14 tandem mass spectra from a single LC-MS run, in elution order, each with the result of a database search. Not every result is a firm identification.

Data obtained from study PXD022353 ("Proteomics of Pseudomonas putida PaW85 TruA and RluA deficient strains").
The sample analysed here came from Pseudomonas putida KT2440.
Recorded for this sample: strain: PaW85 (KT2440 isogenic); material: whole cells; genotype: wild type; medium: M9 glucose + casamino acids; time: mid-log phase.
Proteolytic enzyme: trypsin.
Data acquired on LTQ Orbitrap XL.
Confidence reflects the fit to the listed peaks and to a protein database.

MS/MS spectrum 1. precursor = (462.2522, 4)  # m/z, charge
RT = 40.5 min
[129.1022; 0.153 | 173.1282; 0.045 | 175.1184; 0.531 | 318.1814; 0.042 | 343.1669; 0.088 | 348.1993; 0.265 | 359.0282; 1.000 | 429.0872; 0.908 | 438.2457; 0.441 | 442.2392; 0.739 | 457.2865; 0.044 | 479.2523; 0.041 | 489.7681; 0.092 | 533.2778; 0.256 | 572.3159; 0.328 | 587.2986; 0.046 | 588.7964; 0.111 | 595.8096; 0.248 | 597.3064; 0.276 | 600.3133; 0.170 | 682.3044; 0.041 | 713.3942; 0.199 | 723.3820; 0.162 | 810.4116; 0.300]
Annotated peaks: y1 at 175.12; y9²⁺ at 533.28; y10²⁺ at 597.31; b3 at 343.17; b4 at 442.24; b11²⁺ at 600.31; y10-NH3²⁺ at 588.80; b6-NH3²⁺ at 318.18
Putative peptide: RGEVPIQGQHPSEVRR isolated at M+1 - 0.90

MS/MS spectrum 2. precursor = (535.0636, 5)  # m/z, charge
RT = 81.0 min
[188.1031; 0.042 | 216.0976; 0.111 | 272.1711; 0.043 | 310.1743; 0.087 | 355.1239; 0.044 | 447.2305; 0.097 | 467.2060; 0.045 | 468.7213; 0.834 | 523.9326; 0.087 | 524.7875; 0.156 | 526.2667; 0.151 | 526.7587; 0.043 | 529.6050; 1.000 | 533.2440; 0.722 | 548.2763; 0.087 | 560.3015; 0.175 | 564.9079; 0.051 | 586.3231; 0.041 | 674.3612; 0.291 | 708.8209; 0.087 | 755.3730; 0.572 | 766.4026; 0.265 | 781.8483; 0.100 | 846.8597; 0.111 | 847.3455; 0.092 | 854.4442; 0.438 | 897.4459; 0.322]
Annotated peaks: y6 at 766.40; y7 at 897.45; b8²⁺ at 468.72; b9²⁺ at 533.24; b14²⁺ at 781.85; y5-NH3 at 586.32; b13-H2O²⁺ at 708.82
Putative peptide: RRGHNEADEPNGTQPLMYQQISK isolated at M+2 - 0.60

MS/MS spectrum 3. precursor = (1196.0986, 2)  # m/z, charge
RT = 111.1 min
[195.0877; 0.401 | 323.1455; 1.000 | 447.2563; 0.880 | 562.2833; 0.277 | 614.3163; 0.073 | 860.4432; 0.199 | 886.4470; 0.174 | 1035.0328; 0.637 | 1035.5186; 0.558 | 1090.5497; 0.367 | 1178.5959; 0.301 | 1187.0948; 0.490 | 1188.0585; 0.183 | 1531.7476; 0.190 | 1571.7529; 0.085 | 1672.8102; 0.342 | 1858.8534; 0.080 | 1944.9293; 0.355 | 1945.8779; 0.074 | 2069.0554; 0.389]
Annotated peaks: y5 at 447.26; y6 at 562.28; y9 at 860.44; y16 at 1571.75; y17 at 1672.81; y18²⁺ at 886.45; y21 at 2069.06; y21²⁺ at 1035.03; b2 at 195.09; b3 at 323.15; b15 at 1531.75; b19 at 1944.93; y22-NH3²⁺ at 1090.55; parent-H2O²⁺ at 1187.09
Putative peptide: GHQPISVTHTASSLDQAVDGAATK - 0.70 / GHQPISVTHTATSVDQAVDGAATK - 0.20

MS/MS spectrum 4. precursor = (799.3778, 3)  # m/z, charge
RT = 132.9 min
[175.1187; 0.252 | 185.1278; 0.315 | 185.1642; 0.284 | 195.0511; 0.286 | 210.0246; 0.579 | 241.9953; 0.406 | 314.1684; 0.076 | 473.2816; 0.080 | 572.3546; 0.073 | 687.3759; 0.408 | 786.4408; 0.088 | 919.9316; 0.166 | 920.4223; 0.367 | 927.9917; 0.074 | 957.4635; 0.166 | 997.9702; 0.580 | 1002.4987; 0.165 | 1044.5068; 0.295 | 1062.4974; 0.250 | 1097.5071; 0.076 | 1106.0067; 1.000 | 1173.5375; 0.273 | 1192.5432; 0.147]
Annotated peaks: y1 at 175.12; y4 at 473.28; y5 at 572.35; y6 at 687.38; y7 at 786.44; y16²⁺ at 919.93; y18²⁺ at 997.97; y19²⁺ at 1062.50; y20²⁺ at 1106.01; b2 at 185.13; b11-H2O at 1173.54; int VDV at 314.17
Putative peptide: ALSEGVEYRDASDTDVDVALNR isolated at M+1 - 0.35

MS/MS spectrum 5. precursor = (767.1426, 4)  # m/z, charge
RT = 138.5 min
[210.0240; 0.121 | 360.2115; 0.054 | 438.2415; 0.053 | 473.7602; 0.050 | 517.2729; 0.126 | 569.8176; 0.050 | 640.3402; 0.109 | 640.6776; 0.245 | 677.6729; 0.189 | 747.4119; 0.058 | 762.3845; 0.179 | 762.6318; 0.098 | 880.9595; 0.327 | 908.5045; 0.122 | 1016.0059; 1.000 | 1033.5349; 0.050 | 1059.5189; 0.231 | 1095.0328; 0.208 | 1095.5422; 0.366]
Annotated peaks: y17²⁺ at 1016.01; y17³⁺ at 677.67; y18²⁺ at 1059.52; y19²⁺ at 1095.03; b6 at 747.41; b7²⁺ at 438.24; b8²⁺ at 473.76; b9 at 1033.53; b9²⁺ at 517.27; parent-NH3⁴⁺ at 762.38; parent-NH3⁴⁺ iso1 at 762.63; y19²⁺ iso1 at 1095.54
Putative peptide: KRYDALQASPLFRPMQYSEDHAQIAK isolated at M+2 - 0.40 / KRYDALQASPLFRPM(ox)QFSEDHAQIAK isolated at M+2 - 0.15

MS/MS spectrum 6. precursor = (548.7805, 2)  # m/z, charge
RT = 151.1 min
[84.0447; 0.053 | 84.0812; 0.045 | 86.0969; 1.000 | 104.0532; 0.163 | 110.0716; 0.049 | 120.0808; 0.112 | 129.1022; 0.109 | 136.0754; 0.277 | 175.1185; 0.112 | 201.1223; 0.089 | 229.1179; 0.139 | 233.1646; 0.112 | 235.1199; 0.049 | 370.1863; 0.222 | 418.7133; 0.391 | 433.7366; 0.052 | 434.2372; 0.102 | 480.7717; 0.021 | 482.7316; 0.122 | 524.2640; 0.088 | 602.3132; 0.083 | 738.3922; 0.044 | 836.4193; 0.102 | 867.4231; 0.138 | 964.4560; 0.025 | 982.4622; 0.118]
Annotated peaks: y1 at 175.12; y4 at 524.26; y6 at 738.39; y8 at 982.46; b2 at 229.12; y8-H2O at 964.46; y8-H2O²⁺ at 482.73; a2 at 201.12; immonium E-H2O at 84.04; immonium L/I at 86.10; immonium M at 104.05; immonium F at 120.08
Putative peptide: IDETLAFMR isolated at M+1 - 0.99

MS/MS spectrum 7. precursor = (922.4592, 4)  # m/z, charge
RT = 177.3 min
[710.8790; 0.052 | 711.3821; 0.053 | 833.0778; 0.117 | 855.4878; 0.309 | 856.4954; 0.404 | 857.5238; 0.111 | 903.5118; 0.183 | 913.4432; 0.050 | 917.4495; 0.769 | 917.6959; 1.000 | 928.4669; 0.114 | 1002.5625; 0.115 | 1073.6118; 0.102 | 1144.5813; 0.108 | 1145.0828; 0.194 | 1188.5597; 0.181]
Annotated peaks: y7 at 903.51; y8 at 1002.56; y9 at 1073.61; y15²⁺ at 928.47; y19²⁺ at 1144.58; b10 at 1188.56; parent-NH3⁴⁺ at 917.45; parent-NH3⁴⁺ iso1 at 917.70; y19²⁺ iso1 at 1145.08
Putative peptide: QTQYVAREPDAHGFIDYPQQEHAVWNTLITR isolated at M+3 - 0.60

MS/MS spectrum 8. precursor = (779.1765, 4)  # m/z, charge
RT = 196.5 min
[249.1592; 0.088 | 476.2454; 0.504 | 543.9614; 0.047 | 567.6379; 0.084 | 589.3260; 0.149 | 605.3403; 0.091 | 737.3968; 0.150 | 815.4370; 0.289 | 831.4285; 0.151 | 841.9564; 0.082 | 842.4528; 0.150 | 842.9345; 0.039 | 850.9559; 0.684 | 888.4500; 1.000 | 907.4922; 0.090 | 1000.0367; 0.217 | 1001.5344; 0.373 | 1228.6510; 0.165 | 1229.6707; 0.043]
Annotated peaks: y6 at 476.25; y7 at 589.33; y9 at 831.43; y10 at 888.45; y11 at 1001.53; y14 at 1228.65; b14²⁺ at 737.40; b16²⁺ at 815.44; b16³⁺ at 543.96; b17²⁺ at 850.96; b17³⁺ at 567.64; b18²⁺ at 907.49; b18³⁺ at 605.34; b21²⁺ at 1000.04; b17-H2O²⁺ at 841.96; b17-H2O²⁺ iso1 at 842.45
Putative peptide: QAPVKDQHQIAGTVVGALAGGLLGNQIGGGTGK isolated at M+1 - 0.45 / QAPVKDQHQIAGTVVGAIAGGLLGNQIGGGTGK isolated at M+1 - 0.45

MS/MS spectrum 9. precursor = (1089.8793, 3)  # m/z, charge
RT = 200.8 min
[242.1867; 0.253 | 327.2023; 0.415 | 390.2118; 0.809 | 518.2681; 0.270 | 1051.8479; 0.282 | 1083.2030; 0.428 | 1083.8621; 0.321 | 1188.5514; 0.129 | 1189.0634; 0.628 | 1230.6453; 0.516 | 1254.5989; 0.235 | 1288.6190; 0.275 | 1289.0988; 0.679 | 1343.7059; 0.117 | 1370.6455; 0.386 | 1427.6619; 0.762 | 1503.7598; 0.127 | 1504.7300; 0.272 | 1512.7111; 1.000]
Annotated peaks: y3 at 390.21; y4 at 518.27; y11 at 1230.65; y12 at 1343.71; y13 at 1503.76; y22²⁺ at 1188.55; y24²⁺ at 1288.62; b2 at 242.19; b23²⁺ at 1189.06; parent-NH3³⁺ at 1083.20
Putative peptide: IKGINYSISSAC(cam)ATSAHC(cam)IGTALEQIQWGK isolated at M+3 - 0.40 / IKGLNYSISSAC(cam)ATSAHC(cam)IGTALEQIQWGK isolated at M+3 - 0.40 / IKGIN(deam)YSISSAC(cam)ATSAHC(cam)IGTALEQIQWGK isolated at M+2 - 0.05

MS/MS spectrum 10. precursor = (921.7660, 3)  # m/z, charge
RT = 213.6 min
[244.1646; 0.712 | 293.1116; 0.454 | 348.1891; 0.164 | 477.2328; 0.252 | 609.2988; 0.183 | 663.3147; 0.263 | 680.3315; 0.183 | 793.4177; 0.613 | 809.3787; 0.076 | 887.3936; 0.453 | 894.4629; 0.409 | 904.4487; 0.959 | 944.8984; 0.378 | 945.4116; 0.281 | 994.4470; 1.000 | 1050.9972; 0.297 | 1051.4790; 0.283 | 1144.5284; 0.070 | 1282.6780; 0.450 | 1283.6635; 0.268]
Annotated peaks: y2 at 244.16; y11 at 1282.68; y15²⁺ at 887.39; y16²⁺ at 944.90; y17²⁺ at 994.45; y18²⁺ at 1051.00; b3 at 348.19; b4 at 477.23; b5 at 663.31; int YE at 293.11
Putative peptide: ALYEWIVDN(deam)DC(cam)TPHMLVNAEFPK - 0.80 / ALYEWIVDNDC(cam)TPHMLVN(deam)AEFPK - 0.05

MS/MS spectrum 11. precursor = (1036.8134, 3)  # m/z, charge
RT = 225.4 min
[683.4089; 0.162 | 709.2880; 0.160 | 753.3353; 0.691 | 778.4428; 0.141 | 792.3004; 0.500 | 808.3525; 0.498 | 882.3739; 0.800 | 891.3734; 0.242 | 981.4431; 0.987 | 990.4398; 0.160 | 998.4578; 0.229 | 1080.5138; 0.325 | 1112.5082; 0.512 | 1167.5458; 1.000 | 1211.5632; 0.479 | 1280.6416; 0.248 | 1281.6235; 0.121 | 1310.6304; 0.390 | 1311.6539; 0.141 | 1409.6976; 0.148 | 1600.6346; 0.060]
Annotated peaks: y9 at 998.46; y10 at 1112.51; y11 at 1211.56; y12 at 1310.63; y13 at 1409.70; b6 at 709.29; b7 at 808.35; y9-NH3 at 981.44
Putative peptide: MEGYEVVPTYEDADVVVVNTC(cam)GFIDSAK isolated at M+1 - 0.90

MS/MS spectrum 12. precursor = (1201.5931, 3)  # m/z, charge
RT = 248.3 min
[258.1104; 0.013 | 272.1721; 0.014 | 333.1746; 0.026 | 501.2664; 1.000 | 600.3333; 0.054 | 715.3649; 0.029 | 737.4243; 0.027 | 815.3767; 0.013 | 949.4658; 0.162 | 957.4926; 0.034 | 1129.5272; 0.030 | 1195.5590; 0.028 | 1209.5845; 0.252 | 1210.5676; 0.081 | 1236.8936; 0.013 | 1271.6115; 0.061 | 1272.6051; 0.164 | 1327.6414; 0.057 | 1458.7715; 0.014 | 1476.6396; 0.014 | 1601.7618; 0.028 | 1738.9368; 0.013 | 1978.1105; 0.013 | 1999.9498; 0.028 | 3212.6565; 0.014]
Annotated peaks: y3 at 333.17; y5 at 501.27; y6 at 600.33; y7 at 715.36; y9 at 957.49; y11 at 1271.61; b8 at 737.42; b15 at 1458.77; int QE at 258.11; y11 iso1 at 1272.61
Putative peptide: VTVTPPAAGSGYLMIESSDGPLWWQEIDVPAEGK isolated at M+2 - 0.50 / VTVTPPAAGSGYLM(ox)VESSDGPLWWQEIDVPAEGK - 0.10

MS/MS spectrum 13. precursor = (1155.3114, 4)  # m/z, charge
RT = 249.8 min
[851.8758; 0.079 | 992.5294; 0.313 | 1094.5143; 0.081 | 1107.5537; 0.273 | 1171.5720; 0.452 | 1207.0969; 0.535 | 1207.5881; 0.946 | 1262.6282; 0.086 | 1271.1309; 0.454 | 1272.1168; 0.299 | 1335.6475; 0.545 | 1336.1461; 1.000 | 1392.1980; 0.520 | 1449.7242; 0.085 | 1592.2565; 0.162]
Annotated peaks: y17²⁺ at 992.53; y20²⁺ at 1171.57; y21²⁺ at 1207.10; y22²⁺ at 1271.13; y23²⁺ at 1335.65; y24²⁺ at 1392.20; y32³⁺ at 1262.63; b14-H2O²⁺ at 851.88; y21²⁺ iso1 at 1207.59; y23²⁺ iso1 at 1336.15
Putative peptide: KDPPFDMEFVYSTYLLEQAENDGVLVVNRPQSLRDC(cam)NEK isolated at M+2 - 0.60

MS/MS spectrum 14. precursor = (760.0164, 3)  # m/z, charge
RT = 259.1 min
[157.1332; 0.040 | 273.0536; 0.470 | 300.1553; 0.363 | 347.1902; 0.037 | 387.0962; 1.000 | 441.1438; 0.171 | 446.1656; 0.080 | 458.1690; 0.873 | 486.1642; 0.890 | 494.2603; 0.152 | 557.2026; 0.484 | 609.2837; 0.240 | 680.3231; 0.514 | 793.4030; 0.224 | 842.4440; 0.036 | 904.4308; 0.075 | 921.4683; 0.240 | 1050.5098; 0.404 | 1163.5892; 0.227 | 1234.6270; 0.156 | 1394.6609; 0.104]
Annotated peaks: y3 at 347.19; y4 at 494.26; y5 at 609.28; y6 at 680.32; y7 at 793.40; y8 at 921.47; y9 at 1050.51; y10 at 1163.59; y11 at 1234.63; y12 at 1394.66; b2 at 273.05; b3 at 387.10; b4 at 486.16; b5 at 557.20; y8-NH3 at 904.43; a4 at 458.17; int AID at 300.16
Putative peptide: C(pyrocam)ENVAIDVC(cam)ALEQLADFAEK - 0.75